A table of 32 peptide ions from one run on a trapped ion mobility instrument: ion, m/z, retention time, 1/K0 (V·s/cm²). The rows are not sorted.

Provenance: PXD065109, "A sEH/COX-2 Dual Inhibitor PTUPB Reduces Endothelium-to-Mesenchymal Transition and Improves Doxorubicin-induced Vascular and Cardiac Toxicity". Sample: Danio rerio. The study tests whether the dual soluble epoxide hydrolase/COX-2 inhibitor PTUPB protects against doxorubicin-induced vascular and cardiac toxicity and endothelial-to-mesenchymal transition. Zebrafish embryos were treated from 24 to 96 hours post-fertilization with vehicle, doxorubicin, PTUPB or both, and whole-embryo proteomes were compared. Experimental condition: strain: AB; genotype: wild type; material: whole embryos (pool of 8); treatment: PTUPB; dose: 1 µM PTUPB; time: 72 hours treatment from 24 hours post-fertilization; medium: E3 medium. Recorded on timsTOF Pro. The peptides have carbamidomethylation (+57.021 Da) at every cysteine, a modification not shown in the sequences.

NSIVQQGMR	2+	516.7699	24.5	0.793
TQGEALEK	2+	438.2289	17.3	0.759
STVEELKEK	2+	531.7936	20.6	0.846
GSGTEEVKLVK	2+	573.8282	24.4	0.888
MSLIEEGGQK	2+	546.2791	29.1	0.830
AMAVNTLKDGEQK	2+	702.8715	24.1	0.984
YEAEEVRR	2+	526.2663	18.9	0.818
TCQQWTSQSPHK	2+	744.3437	20.8	0.980
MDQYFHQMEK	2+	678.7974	28.4	0.941
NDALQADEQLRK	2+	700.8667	24.6	0.965
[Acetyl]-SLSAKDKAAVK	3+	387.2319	21.3	0.673
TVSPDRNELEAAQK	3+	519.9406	23.9	0.745
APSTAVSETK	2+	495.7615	18.6	0.795
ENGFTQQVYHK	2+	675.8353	24.9	0.947
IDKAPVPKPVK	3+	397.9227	22.5	0.768
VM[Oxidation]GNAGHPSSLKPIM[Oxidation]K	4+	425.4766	22.1	0.774
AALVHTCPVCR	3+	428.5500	24.5	0.717
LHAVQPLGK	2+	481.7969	24.7	0.805
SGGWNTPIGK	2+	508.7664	30.0	0.797
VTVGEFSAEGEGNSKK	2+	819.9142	27.4	1.077
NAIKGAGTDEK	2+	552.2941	15.8	0.820
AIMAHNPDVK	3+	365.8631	22.3	0.696
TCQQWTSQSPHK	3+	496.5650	20.8	0.750
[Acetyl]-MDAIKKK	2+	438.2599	22.7	0.766
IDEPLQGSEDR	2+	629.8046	25.7	0.879
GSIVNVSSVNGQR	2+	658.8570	29.3	0.906
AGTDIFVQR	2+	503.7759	31.5	0.796
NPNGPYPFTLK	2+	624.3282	60.1	0.897
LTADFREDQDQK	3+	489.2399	24.7	0.732
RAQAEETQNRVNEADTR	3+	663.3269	18.4	0.859
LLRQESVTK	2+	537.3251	20.8	0.855
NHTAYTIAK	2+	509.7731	20.7	0.836